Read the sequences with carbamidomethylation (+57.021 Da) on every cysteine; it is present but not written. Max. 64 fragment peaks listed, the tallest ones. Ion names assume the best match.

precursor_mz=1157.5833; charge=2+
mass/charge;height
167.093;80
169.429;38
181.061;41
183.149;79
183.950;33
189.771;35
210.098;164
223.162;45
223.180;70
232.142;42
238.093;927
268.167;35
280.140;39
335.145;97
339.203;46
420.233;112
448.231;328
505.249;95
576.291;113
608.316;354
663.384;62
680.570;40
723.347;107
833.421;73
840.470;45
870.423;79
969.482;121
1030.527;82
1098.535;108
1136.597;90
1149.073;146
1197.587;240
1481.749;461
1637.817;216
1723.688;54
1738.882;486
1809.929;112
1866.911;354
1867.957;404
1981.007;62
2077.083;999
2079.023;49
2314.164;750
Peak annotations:
y(20): 2077.08
b(2): 238.09
p: 2314.16
y(16): 1738.88
y(13): 1481.75
y(5): 608.32
y(18): 1866.91
b(4): 448.23
y(10): 1197.59
y(15): 1637.82
a(2): 210.10
p-NH3++: 1149.07
y(8): 969.48
b(6): 576.29
a(4): 420.23
y(17): 1809.93
y(9): 1098.54
y(6): 723.35
b(3): 335.15
b(5): 505.25
y(20)-NH3++: 1030.53
y(7): 870.42
b(9): 833.42
int PIGA: 339.20
y(2): 232.14
int PIG: 268.17
Peptide candidates: {"[+43.0058]-GHPIGATGVGQVVEVFDQFTGR": "90%"}
Precursor error: +0.8 ppm
Cleavages seen: 14 of 21
From protein: Acetoacetyl-CoA thiolase (NVIE_020330, A0A060HM92)
Organism: Nitrososphaera viennensis
Residues whose order the peaks leave open: G1-H2, G8-V9, G10-V12, Q18-T20, G21-R22

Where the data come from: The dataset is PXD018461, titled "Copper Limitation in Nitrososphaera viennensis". This one is from Nitrososphaera viennensis EN76. Experimental condition: strain: EN76; material: cells; treatment: copper limitation (TETA chelator); time: 13 days; extract: TRIzol protein extract. The proteins had been digested by trypsin. Source instrument: Q Exactive Plus. Fragments with a clear isotope pattern were recalculated as singly charged ions.